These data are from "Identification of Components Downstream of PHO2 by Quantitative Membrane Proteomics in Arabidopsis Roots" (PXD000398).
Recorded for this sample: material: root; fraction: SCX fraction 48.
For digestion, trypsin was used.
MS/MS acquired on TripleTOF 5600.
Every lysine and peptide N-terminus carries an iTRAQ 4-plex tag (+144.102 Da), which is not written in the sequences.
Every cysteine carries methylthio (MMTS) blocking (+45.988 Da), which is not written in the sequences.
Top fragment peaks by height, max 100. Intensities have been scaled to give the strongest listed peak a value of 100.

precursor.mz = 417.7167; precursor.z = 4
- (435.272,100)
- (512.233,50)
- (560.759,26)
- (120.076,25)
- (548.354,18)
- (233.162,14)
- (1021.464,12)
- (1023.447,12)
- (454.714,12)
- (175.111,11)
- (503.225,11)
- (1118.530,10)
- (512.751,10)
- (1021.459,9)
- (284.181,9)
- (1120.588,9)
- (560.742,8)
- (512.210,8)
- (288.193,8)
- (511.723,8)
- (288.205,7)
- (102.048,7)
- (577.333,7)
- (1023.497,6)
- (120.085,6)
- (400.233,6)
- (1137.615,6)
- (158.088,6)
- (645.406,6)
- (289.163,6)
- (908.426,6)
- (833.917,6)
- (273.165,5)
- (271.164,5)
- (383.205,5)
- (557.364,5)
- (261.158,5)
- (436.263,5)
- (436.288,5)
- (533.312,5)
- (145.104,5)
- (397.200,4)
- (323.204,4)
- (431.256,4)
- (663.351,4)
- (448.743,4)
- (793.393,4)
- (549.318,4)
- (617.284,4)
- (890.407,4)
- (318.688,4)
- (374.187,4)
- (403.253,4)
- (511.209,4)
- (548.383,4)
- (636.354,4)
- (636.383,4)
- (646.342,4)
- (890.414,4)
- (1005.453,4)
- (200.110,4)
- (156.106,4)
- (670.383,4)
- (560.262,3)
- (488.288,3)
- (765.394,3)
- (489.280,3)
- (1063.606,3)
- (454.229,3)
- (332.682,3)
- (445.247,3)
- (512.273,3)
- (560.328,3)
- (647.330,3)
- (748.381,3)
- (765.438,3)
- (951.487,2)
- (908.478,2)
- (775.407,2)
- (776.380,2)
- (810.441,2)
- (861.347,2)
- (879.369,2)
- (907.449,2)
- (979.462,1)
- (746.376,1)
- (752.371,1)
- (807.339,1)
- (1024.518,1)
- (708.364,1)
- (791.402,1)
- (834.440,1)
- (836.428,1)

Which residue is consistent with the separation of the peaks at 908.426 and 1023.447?
A difference of 115.021 is observed; it matches aspartate (D), residue mass 115.027.

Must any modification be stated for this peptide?
No modifications to list.

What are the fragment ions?
y2 288.205; y3 435.272; y4 548.354; y5 645.406; y5++ 323.204; b3++ 289.163; b4++ 332.682; b5 793.393; b5++ 397.200; b6 908.426; b6++ 454.714; b7 1023.447; b7++ 512.233; b8++ 560.759; b2-NH3 431.256; b4-H2O 646.342; b4-NH3 647.330; b5-NH3 776.380; b6-H2O 890.414; b7-H2O 1005.453; b7-H2O++ 503.225; a3 549.318; a5 765.394; internal LF-CO 233.162; internal LF 261.158

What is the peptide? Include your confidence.
RFESEDDPLFLR
Conf.: 99%